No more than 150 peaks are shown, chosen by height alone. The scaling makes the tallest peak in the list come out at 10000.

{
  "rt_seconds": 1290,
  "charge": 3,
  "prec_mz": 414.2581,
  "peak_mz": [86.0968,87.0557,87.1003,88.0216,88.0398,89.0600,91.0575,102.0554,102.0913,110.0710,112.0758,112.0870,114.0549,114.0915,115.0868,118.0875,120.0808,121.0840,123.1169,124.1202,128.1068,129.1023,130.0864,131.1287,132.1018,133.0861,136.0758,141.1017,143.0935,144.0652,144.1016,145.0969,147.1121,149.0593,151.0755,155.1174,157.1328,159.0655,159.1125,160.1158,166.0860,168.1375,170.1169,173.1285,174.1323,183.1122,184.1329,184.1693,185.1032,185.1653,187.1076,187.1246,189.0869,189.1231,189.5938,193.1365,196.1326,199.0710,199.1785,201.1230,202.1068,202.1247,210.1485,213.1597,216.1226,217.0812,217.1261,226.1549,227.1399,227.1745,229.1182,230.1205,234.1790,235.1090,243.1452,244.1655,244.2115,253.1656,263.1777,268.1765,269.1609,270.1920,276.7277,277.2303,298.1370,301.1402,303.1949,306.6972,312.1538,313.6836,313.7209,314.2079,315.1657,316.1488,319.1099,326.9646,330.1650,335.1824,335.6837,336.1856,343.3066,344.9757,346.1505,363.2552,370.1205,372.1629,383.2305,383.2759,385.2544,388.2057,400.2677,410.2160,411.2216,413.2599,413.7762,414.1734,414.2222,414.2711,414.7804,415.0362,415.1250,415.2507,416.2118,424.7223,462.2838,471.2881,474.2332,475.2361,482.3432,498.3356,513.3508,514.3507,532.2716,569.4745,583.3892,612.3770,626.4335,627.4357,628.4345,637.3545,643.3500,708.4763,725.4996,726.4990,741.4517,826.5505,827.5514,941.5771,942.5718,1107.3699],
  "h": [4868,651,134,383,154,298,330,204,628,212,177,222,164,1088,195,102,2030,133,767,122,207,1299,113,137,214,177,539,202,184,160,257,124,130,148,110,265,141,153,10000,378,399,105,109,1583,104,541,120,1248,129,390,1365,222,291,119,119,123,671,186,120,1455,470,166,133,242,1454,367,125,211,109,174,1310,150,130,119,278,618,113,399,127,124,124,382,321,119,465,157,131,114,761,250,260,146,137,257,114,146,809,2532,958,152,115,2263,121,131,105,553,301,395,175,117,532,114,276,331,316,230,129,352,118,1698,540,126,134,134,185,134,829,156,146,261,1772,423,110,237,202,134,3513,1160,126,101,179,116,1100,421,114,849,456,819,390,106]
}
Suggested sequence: SVLDTVLLRPK (almost certain, 99%)
PTMs: none; Molecular formula: C56H101N15O16; Cleavages seen: 9 of 10; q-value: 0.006; Protein's organism: Homo sapiens; Precursor neutral mass: 1239.752 Da
Fragment ions: 86.0968 imm L/I, 87.1003 imm L/I 13C, 88.0398 imm D, 112.0870 imm R-NH3, 129.1023 y1-H2O, 130.0864 y1-NH3, 147.1121 y1, 159.1125 a2, 160.1158 a2 13C, 173.1285 int(TV-CO), 174.1323 int(TV-CO) 13C, 183.1122 int(TV-H2O), 185.1653 int(VL-CO), 187.1076 b2, 189.0869 int(DT-CO), 199.0710 int(DT-H2O), 199.1785 int(LL-CO), 201.1230 int(TV), 202.1247 int(TV) 13C, 213.1597 int(VL), 217.0812 int(DT), 226.1549 y2-H2O, 227.1399 y2-NH3, 227.1745 int(LL), 229.1182 int(LD), 230.1205 int(LD) 13C, 244.1655 y2, 270.1920 int(LR), 298.1370 int(DTV-H2O), 312.1538 int(LDT-H2O), 313.7209 y5++, 314.2079 int(TVL), 316.1488 int(DTV), 330.1650 int(LDT), 363.2552 y6++, 383.2759 int(LLR), 400.2677 y3, 462.2838 y8-H2O++, 471.2881 y8++, 482.3432 int(VLLR), 513.3508 y4, 514.3507 y4 13C, 626.4335 y5, 627.4357 y5 13C, 628.4345 y5 13C2, 708.4763 y6-NH3, 725.4996 y6, 726.4990 y6 13C, 826.5505 y7, 827.5514 y7 13C, 941.5771 y8

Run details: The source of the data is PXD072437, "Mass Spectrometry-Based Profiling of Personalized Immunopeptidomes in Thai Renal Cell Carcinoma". Species of origin: Homo sapiens. Recorded for this sample: material: kidney tumour tissue; clinical group: renal cell carcinoma; extract: HLA class I immunopeptides (W6/32 immunoprecipitation); fraction: 5. The spectra come from peptides that were not subjected to protease digestion. MS used: Q Exactive HF.